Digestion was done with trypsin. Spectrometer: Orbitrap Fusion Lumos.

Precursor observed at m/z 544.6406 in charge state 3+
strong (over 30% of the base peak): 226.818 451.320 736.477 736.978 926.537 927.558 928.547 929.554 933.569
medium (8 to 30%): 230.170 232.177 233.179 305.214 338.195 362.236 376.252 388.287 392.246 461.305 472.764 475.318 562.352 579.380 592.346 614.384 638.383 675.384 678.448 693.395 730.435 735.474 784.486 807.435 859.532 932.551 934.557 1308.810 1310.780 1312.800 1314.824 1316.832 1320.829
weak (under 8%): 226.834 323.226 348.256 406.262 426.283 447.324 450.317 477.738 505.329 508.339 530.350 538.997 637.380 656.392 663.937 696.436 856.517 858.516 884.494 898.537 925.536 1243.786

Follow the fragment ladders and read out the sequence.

Since the precursor at m/z 544.6406 has charge 3+, its neutral mass is 1630.900 Da.

y-ion series, C-terminus onward, starting at 19.018 (water plus a proton):
y1 451.320: +432.302 = K(+304.21)
y2 579.380: +128.060 = Q
y3 678.448: +99.068 = V
Subtract the last y ion from the whole peptide (MH+): 953.46 = a gap, left open

Stepping through the b ions from the N-terminus, beginning from a proton (1.007):
b1 362.236: +361.229 = G with the terminal +304.21
b2 461.305: +99.069 = V
b3 592.346: +131.041 = M
b4 693.395: +101.049 = T
b5 807.435: +114.040 = N

Given the precursor mass, the b ion at 807.435 and the y ion at 678.448 break bonds that are 147.03 apart: M(+15.99)

Calculated mass 1630.903 Da; matched peptide [TMTpro]-GVMTNM[Oxidation]VQK[TMTpro].

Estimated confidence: near certain, 99%
Identified fragments: 305.214 intact tag, 362.236 b1, 451.320 y1, 461.305 b2, 562.352 y2-NH3, 579.380 y2, 592.346 b3, 675.384 b4-H2O, 678.448 y3, 693.395 b4, 807.435 b5